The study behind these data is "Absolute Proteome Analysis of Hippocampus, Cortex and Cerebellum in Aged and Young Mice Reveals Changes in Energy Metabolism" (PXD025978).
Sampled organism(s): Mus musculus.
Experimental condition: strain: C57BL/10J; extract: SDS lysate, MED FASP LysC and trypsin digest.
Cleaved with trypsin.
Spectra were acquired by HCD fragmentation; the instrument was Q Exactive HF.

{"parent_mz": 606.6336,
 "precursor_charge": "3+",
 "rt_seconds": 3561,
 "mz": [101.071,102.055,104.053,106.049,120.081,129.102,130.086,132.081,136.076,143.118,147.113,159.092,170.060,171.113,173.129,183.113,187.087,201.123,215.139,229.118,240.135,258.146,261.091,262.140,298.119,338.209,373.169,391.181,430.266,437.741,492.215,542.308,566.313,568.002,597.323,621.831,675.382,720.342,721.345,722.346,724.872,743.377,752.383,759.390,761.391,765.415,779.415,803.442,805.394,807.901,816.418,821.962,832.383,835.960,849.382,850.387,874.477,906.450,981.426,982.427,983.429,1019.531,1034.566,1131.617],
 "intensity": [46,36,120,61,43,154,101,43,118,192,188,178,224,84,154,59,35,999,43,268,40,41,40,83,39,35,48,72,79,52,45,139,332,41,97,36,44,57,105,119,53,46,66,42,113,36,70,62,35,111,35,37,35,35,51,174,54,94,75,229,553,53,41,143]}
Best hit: WQELNQLTMDRQQK (90%)
Formula: C77H124N24O25S; Calculated monoisotopic mass: 1816.8890 Da; Mass error: -5.5 ppm; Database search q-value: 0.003; Taxon: Mus musculus; Measured neutral mass: 1816.879 Da
Peak assignments: 101.071 = imm Q; 102.055 = imm E; 104.053 = imm M; 129.102 = y(1)-H2O; 130.086 = y(1)-NH3; 147.113 = y(1); 159.092 = imm W; 258.146 = y(2)-NH3; 298.119 = b(2)-NH3; 542.308 = y(4)-NH3; 743.377 = y(12)-H2O++; 752.383 = y(12)++; 805.394 = y(6); 807.901 = y(13)-NH3++; 816.418 = y(13)++; 906.450 = y(7); 1019.531 = y(8)